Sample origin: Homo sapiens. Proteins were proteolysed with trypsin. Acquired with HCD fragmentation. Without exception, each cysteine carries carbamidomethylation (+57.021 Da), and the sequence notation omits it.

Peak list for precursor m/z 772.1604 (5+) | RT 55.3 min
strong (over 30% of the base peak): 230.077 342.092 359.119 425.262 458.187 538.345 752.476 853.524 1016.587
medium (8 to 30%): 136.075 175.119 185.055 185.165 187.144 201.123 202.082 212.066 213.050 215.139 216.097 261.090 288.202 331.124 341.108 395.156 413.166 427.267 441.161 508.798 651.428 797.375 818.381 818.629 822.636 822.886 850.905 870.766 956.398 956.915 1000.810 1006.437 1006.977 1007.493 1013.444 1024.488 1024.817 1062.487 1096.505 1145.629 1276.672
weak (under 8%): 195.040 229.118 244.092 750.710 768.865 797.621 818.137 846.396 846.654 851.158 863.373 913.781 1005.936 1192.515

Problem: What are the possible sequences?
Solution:
* DNEVLTNADM(+15.99)ENFVHVHAQDGEVMEYTTILHLR | fairly confident

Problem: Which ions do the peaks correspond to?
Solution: 136.075 is immonium Y, 175.119 is y1+, 187.144 is int(LT-CO), 201.123 is int(EV-CO), 202.082 is a2+, 212.066 is b2-H2O+, 213.050 is b2-NH3+, 215.139 is int(LT), 216.097 is int(TN), 229.118 is int(EV), 230.077 is b2+, 244.092 is int(NE), 261.090 is int(ME), 288.202 is y2+, 331.124 is a3+, 341.108 is b3-H2O+, 342.092 is b3-NH3+, 359.119 is b3+, 425.262 is y3+, 427.267 is y7++, 441.161 is b4-NH3+, 458.187 is b4+, 508.798 is y8++, 538.345 is y4+, 651.428 is y5+, 752.476 is y6+, 853.524 is y7+, 1000.810 is y25+++, 1016.587 is y8+, 1024.488 is y26+++, 1024.817 is y26+++ iso1, 1062.487 is y27+++, 1145.629 is y9+, 1276.672 is y10+

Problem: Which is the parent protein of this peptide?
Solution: Leucine-rich repeats and immunoglobulin-like domains protein 1 (LRIG1, Q96JA1), residues 533 to 565.

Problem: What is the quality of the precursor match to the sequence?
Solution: The calculated m/z is 772.1639, so the error is -4.6 ppm.

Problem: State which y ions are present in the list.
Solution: y1, y2, y3, y4, y5, y6, y7, y8, y9, y10, y25, y26 and y27.